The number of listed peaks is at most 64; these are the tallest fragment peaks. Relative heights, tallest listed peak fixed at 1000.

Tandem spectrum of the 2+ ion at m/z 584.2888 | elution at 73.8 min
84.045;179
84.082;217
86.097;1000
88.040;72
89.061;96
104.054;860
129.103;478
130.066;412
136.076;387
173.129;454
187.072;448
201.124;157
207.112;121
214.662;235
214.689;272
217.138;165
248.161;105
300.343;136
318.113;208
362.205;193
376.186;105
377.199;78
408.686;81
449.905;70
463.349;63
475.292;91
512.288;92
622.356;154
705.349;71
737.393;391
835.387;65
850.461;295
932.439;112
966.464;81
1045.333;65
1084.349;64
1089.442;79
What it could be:
#1 DAMLDFINTK (0.99)
Mass error: -1.0 ppm
Bond coverage: 7 of 9
Protein: Myosin-A (Q9U3U9)
Organism: Plasmodium falciparum
Neutral mass: 1166.563 Da
What each peak is:
86.097: imm(L/I)
104.054: imm(M)
129.103: y1-H2O
187.072: b2
737.393: y6
850.461: y7
84.082: imm(K-NH3)
318.113: b3
362.205: y3
622.356: y5
248.161: y2
376.186: int LDF
475.292: y4
88.040: a1

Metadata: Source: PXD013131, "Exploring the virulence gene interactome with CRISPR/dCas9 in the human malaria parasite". Source organism: Plasmodium falciparum 3D7. The sample: strain: 3D7. Proteolysis was carried out with trypsin. Fragment spectra were generated by HCD and measured on Q Exactive HF-X.